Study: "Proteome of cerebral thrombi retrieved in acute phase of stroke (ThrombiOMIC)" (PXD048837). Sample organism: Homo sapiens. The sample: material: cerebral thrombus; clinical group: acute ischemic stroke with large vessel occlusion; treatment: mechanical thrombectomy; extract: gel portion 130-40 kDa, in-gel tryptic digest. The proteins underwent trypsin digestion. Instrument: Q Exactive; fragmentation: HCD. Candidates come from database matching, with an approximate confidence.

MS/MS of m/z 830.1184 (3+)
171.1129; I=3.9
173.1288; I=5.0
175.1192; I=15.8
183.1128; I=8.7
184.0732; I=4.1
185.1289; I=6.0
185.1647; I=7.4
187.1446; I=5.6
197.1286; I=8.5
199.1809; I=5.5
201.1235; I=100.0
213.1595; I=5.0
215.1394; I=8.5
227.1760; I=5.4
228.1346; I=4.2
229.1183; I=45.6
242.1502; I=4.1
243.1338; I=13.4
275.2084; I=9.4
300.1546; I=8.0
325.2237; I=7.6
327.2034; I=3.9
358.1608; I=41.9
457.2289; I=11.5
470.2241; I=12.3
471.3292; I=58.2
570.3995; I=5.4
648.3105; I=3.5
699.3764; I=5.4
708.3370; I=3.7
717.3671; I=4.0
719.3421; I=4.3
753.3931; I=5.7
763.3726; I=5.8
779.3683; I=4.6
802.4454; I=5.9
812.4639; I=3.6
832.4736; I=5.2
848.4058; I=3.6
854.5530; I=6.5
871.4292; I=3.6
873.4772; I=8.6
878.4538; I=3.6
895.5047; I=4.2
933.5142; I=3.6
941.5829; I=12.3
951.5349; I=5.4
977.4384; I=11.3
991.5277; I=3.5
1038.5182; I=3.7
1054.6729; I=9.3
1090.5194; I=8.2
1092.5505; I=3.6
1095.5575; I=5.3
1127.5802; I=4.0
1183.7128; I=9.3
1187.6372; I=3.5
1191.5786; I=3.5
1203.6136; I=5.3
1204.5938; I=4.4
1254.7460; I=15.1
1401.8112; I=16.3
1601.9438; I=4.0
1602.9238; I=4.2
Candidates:
* DIEVLEGMSLFAELSGNLVPVKK (almost certain, 99%)
PTMs: none | Molecular formula: C112H186N26O35S | Theoretical neutral mass: 2487.3295 Da | Precursor mass error: +1.6 ppm | Explained intensity: 66% | Bond coverage: 14 of 22 | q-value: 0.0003 | Species: Homo sapiens | Order not shown by the fragments: D1-I2, L5-E6, G7-M8, S9-L10, G16-L18, P20-V21
Matched peaks: 185.1647 is int. VL-CO | 197.1286 is int. VP | 201.1235 is a2 | 213.1595 is int. VL | 215.1394 is int. IE-CO | 228.1346 is int. NL | 229.1183 is b2 | 243.1338 is int. IE | 275.2084 is y2 | 300.1546 is int. LEG | 325.2237 is int. PVK | 327.2034 is int. NLV | 358.1608 is b3 | 457.2289 is b4 | 471.3292 is y4 | 570.3995 is y5 | 854.5530 is y8 | 895.5047 is y17++ | 941.5829 is y9 | 1054.6729 is y10 | 1183.7128 is y11 | 1254.7460 is y12 | 1401.8112 is y13 | 1601.9438 is y15